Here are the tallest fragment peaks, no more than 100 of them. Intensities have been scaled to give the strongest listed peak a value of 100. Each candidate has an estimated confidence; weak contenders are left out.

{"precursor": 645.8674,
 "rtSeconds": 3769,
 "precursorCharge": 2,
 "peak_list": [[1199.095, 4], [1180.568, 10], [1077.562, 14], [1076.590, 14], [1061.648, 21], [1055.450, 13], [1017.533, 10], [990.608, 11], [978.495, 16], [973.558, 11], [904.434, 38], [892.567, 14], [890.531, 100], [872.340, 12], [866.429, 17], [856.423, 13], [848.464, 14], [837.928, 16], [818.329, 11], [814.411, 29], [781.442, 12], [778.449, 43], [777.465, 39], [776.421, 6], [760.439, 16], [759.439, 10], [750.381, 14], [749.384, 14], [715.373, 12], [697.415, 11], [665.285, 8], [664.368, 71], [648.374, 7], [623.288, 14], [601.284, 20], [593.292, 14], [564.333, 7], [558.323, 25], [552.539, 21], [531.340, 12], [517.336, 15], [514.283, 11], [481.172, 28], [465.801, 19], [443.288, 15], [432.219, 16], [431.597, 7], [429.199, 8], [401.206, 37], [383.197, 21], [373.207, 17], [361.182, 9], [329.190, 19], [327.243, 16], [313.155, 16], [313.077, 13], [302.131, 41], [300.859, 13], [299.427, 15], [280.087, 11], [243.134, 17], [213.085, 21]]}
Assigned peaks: 664.368 y6 | 777.465 y7 +L | 890.531 y8 +I | 302.131 b3 +ETA | 401.206 b4 +V | 514.283 b5 +I | 759.439 y7-18 | 760.439 y7-17 | 213.085 b2-18 | 383.197 b4-18 | 373.207 a4
Ranked matches: {"ETAVILPYAVSK": "90%"}
Explained intensity: 33%
Bond coverage: 4 of 11
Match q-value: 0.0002
Protein: GNAT family N-acetyltransferase (Fjoh_3197, A5FF10)
Location: 9-20

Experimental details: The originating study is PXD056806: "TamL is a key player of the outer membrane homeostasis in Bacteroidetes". Sample source (organism): Flavobacterium johnsoniae. Digestion protease: trypsin. The spectra were recorded on timsTOF Pro.